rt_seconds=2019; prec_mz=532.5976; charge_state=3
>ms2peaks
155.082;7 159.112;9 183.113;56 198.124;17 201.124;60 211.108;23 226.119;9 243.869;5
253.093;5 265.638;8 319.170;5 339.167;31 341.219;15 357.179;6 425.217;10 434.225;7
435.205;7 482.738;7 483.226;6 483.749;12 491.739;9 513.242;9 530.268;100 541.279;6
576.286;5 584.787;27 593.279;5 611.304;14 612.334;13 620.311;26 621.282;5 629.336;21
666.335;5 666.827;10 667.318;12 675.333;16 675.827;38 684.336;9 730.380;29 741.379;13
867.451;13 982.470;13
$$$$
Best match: EVQASVDHTVPNSGR - 99%
Mods: none
Formula: C65H106N22O25
Mass error: +0.6 ppm
Share of listed intensity explained: 71%
From protein: Staphylococcal nuclease domain-containing protein 1 (BV898_06645, A0A1W0WW52)
Residues: 89-103
Taxon: Hypsibius exemplaris
Precursor neutral mass: 1594.771 Da
Order not shown by the fragments: E1-V2, P11-N12, S13-R15
Interpreted peaks: 201.124 (a2), 211.108 (b2-H2O), 253.093 (DH internal), 265.638 (y5 2+), 319.170 (y3), 339.167 (b3-H2O), 357.179 (b3), 425.217 (y8-H2O 2+), 434.225 (y8 2+), 482.738 (y9-H2O 2+), 483.226 (y9-NH3 2+), 491.739 (y9 2+), 513.242 (y5-NH3), 530.268 (y5), 541.279 (y10 2+), 584.787 (y11 2+), 611.304 (y12-H2O 2+), 620.311 (y12 2+), 629.336 (y6), 675.333 (y13-H2O 2+), 675.827 (y13-NH3 2+), 684.336 (y13 2+), 730.380 (y7), 867.451 (y8), 982.470 (y9)

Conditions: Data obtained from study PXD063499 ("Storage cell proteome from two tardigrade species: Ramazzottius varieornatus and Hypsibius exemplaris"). The study's record names Ramazzottius varieornatus and Hypsibius exemplaris. Experimental condition: material: storage cells; treatment: starved 48 h. Protease for the digest: trypsin. Mass spectrometer: Orbitrap Exploris 480. Fragmentation method: HCD.